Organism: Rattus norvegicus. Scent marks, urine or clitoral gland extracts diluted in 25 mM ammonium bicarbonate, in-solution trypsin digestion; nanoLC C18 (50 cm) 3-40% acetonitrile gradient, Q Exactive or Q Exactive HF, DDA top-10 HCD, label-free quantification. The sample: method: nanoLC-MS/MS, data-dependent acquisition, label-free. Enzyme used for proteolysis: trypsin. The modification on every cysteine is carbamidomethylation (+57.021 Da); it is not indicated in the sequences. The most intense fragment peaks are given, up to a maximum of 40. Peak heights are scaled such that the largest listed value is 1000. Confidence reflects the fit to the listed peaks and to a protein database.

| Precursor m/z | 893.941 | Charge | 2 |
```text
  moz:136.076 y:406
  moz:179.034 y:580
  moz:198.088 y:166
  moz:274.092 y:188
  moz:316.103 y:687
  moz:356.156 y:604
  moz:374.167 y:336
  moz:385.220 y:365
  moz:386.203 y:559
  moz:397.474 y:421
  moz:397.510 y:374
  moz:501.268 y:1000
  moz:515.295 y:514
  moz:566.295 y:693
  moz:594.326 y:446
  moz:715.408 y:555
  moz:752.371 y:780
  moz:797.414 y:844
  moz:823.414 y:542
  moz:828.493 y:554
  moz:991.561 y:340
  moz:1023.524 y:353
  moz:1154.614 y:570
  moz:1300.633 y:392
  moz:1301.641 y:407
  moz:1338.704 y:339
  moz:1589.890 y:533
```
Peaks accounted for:
ion	m/z
Imm-Y	136.076
y5	515.295
y7	715.408
y8	828.493
y9	991.561
y10	1154.614
y11	1301.641
y12-CH4SO	1338.704
Best hit: TPGETM(+15.99)YYISLPGSVR
Probability correct: 90%
Modified residues: oxidation on M6
Molecular formula: C79H123N19O26S
Theoretical neutral mass: 1785.8607 Da
Matched intensity: 27%
Stretches of unproven order: T1-T5, S10-L11, P12-R16
Further peaks fit a co-eluting peptide: ASQSIYNSLAWYQQK, charge 2, m/z 893.94; its peaks: b4 374.167, y4 566.295, y5 752.371, y6 823.414, y8 1023.524, y10 1300.633